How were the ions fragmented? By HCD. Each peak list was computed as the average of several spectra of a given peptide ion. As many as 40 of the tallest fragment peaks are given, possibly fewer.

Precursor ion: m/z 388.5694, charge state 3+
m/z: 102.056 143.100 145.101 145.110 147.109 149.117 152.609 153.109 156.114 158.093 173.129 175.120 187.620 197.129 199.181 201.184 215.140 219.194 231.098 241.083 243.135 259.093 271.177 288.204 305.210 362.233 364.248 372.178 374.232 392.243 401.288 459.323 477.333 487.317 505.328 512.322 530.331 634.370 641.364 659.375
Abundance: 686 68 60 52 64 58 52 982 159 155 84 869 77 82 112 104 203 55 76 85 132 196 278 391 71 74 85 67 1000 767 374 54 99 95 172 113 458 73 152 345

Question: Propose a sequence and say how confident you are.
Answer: [iTRAQ8plex]-SLEEIIR 99%

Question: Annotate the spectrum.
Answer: 175.120: y1, 288.204: y2, 401.288: y3, 530.331: y4, 659.375: y5, 392.243: b1, 505.328: b2, 634.370: b3, 158.093: y1-NH3, 271.177: y2-NH3, 512.322: y4-H2O, 641.364: y5-H2O, 487.317: b2-H2O, 364.248: a1, 477.333: a2, 215.140: int(LE-CO), 231.098: int(EE-CO), 241.083: int(EE-H2O), 243.135: int(LE), 259.093: int(EE), 372.178: int(LEE), 102.056: immonium E, 305.210: tag ion